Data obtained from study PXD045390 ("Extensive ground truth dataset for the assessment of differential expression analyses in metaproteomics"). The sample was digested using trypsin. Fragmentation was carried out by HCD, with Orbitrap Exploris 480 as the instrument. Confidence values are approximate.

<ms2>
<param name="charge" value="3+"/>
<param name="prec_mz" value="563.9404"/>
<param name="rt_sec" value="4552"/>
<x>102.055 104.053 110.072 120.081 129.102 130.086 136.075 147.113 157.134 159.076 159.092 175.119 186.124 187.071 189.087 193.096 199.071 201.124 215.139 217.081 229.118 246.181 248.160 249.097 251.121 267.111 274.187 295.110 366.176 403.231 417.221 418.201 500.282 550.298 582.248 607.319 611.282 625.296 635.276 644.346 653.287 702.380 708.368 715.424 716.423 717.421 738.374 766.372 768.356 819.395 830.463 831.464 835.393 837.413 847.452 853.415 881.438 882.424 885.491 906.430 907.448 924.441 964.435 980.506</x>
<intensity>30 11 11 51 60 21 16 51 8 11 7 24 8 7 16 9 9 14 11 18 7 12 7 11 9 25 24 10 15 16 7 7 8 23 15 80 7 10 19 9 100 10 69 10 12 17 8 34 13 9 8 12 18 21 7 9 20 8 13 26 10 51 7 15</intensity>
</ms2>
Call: EHVTDAISETGFEVR
Confidence in the match: very high
Cleavages seen: 12 of 14
Observed mass: 1688.799 Da
Order not shown by the fragments: E1-H2, T4-D5
Marked peaks:
- 102.055: a1
- 110.072: imm(H)
- 120.081: imm(F)
- 159.076: int. TG
- 175.119: y1
- 187.071: int. DA
- 189.087: int. TD-CO
- 199.071: int. TD-H2O
- 201.124: int. VT
- 217.081: int. TD
- 229.118: int. EV
- 249.097: b2-H2O
- 267.111: b2
- 274.187: y2
- 366.176: b3
- 403.231: y3
- 418.201: b8-H2O++
- 550.298: y4
- 582.248: b5
- 607.319: y5
- 625.296: a6
- 635.276: b6-H2O
- 653.287: b6
- 708.368: y6
- 738.374: a7
- 766.372: b7
- 819.395: y7-H2O
- 835.393: b8-H2O
- 837.413: y7
- 906.430: y8-H2O
- 924.441: y8
- 964.435: b9-H2O